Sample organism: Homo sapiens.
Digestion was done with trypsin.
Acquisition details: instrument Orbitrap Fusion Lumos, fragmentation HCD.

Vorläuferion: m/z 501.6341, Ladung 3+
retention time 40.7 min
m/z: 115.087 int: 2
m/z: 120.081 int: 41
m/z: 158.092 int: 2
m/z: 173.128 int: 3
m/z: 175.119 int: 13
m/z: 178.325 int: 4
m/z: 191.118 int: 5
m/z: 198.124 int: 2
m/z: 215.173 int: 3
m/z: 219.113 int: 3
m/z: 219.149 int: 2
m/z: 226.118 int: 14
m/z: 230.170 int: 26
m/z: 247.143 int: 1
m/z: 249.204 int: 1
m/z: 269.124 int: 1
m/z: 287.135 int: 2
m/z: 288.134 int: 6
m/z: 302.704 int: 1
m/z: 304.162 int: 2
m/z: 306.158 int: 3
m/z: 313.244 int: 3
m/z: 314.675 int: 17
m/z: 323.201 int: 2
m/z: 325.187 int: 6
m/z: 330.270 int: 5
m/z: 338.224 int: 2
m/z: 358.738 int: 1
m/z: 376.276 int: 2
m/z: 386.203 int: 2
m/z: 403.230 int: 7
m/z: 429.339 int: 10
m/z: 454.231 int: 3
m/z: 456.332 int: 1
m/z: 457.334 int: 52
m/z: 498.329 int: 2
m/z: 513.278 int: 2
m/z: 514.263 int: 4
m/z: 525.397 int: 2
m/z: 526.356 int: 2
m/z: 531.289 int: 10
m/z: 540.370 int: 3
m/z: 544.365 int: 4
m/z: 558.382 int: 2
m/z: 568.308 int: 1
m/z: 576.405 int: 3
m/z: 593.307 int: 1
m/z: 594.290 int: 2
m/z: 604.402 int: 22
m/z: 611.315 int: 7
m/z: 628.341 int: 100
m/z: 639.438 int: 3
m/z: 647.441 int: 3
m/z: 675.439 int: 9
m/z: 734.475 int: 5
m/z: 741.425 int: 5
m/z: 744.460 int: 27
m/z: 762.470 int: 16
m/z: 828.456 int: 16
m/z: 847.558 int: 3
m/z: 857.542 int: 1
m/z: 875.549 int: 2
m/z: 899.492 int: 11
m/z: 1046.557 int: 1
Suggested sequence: K[TMT6plex]VFASLPQVER (95%)
Modifications: a TMT 6/10/11-plex tag on K1
Chemical formula: C66[13C]4H116N17[15N]O18
Error: -1.0 ppm
Bond coverage: 9 of 10
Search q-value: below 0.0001
From protein: WD repeat-containing protein 1 (WDR1, O75083)
Location: 7-17
Observed mass: 1501.880 Da
Residues whose order the peaks leave open: K1-V2
Fragment assignments:
- 175.119: y(1)
- 304.162: y(2)
- 403.230: y(3)
- 531.289: y(4)
- 628.341: y(5)
- 314.675: y(5)^2
- 741.425: y(6)
- 828.456: y(7)
- 899.492: y(8)
- 1046.557: y(9)
- 457.334: b(2)
- 604.402: b(3)
- 302.704: b(3)^2
- 675.439: b(4)
- 338.224: b(4)^2
- 762.470: b(5)
- 875.549: b(6)
- 158.092: y(1)-NH3
- 287.135: y(2)-NH3
- 386.203: y(3)-NH3
- 513.278: y(4)-H2O
- 514.263: y(4)-NH3
- 611.315: y(5)-NH3
- 306.158: y(5)-NH3^2
- 744.460: b(5)-H2O
- 857.542: b(6)-H2O
- 330.270: a(1)
- 429.339: a(2)
- 576.405: a(3)
- 647.441: a(4)
- 734.475: a(5)
- 847.558: a(6)
- 191.118: FA-CO internal
- 198.124: PQ-CO internal
- 219.113: FA internal
- 219.149: VF-CO internal
- 226.118: PQ internal
- 247.143: VF internal
- 325.187: PQV internal
- 454.231: PQVE internal
- 120.081: imm F
- 230.170: whole tag